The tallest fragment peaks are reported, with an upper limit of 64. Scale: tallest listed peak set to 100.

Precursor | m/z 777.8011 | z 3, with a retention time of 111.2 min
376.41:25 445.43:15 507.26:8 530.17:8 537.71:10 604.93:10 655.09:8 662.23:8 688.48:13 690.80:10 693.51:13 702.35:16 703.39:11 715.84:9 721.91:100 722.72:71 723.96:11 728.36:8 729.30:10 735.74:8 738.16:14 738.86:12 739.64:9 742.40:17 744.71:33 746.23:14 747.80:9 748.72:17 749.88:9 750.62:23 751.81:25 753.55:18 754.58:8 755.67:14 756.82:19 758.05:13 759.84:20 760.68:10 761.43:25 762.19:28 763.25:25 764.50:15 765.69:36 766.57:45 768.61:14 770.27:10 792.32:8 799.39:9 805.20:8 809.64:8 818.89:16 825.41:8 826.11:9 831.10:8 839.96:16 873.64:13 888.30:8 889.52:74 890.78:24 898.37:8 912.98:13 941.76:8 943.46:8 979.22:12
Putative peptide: [+229.1629]-VPQPVPLIAQK[+42.0106]PVGEMK[+229.1629]
P(correct): 0.90
PTMs: a TMT 6/10/11-plex tag on the N-terminus, acetylation on K11 and a TMT 6/10/11-plex tag on K17; Mass error: +0.6 ppm; Share of listed intensity explained: 23%; Backbone bonds with an ion: 6 of 16; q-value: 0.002; Neutral mass: 2330.381 Da; Order not shown by the fragments: V1-V5, P6-I8, A9-K11, P12-V13, G14-E15
Peak assignments: 376.41: y1, 507.26: y2, 537.71: b8^2, 693.51: y4, 721.91: b11^2, 750.62: b5, 889.52: y6

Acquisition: Source organism: Homo sapiens. Sample conditions: material: cells; health: high grade serous ovarian cancer; extract: acetyl-lysine peptide enrichment (acetylome); multiplexed conditions: cell line pairs (platinum-sensitive and resistant), carboplatin 8 h, 24 h or vehicle, plus bridge channel. Enzyme used for proteolysis: trypsin. Fragment spectra were generated by CID and measured on Orbitrap Fusion. Fragment m/z values are accurate only to about 0.5.